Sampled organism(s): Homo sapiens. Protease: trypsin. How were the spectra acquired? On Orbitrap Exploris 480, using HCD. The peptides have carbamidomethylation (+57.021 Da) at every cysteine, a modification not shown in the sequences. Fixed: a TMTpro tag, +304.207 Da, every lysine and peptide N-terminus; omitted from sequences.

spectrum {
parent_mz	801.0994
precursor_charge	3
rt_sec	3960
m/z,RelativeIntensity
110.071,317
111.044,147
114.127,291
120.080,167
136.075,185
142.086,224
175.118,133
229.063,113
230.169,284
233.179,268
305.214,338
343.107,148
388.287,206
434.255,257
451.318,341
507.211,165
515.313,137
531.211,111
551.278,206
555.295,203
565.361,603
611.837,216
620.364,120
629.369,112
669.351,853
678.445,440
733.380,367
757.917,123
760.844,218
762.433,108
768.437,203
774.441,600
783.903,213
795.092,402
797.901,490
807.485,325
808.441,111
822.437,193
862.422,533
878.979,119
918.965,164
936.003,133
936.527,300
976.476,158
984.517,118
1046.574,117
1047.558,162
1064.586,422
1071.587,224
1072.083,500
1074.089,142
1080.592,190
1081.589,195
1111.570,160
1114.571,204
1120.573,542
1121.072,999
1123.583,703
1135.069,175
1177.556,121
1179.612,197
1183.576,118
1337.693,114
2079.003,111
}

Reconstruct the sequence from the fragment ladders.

Precursor m/z 801.0994 at 3+ works out to 2400.276 Da neutral mass.

y series, C-terminal residue first, counted from water plus a proton (19.018):
y1 451.318: +432.300 = K(+304.21)
y2 565.361: +114.043 = N
y3 678.445: +113.084 = L/I
y4 807.485: +129.040 = E
y5 936.527: +129.042 = E
y6 1064.586: +128.059 = Q
y7 1179.612: +115.026 = D
MH+ minus the last y ion: 1221.67 = unidentified residues

b series, read from the N-terminus, starting from a proton (1.007):
b1 434.255: +433.248 = E with the terminal +304.21
b ion 1337.693: +903.438 = unidentified residues

b 434.255 plus y 1179.612 differs from the neutral mass plus two protons by 788.42 = unidentified residues

Together the steps give E(788.42 Da)DQEELNK, with each open stretch written as its mass. I and L are not distinguished.

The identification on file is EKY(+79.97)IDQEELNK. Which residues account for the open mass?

788.42: K(+304.21)Y(+79.97)I, 788.416 by calculation
The whole peptide comes to 2400.276 Da, against 2400.276 measured.

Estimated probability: 0.99
Peak identities:
* 451.32 = y1 +K
* 565.36 = y2 +N
* 678.45 = y3 +L
* 807.49 = y4 +E
* 936.53 = y5 +E
* 1064.59 = y6 +Q
* 1179.61 = y7 +D
* 984.52 = y10++ +KY(+79.97)I
* 434.26 = b1 +E
* 555.30 = b3++ +KY(+79.97)
* 611.84 = b4++ +I
* 1337.69 = b5 +D
* 669.35 = b5++
* 733.38 = b6++ +Q
* 797.90 = b7++ +E
* 862.42 = b8++ +E
* 918.97 = b9++ +L
* 1046.57 = y6-H2O
* 1047.56 = y6-NH3
* 1081.59 = a3
* 768.44 = p-H3PO4+++
* 795.09 = p-H2O+++
* 136.08 = immonium Y
* 305.21 = tag ion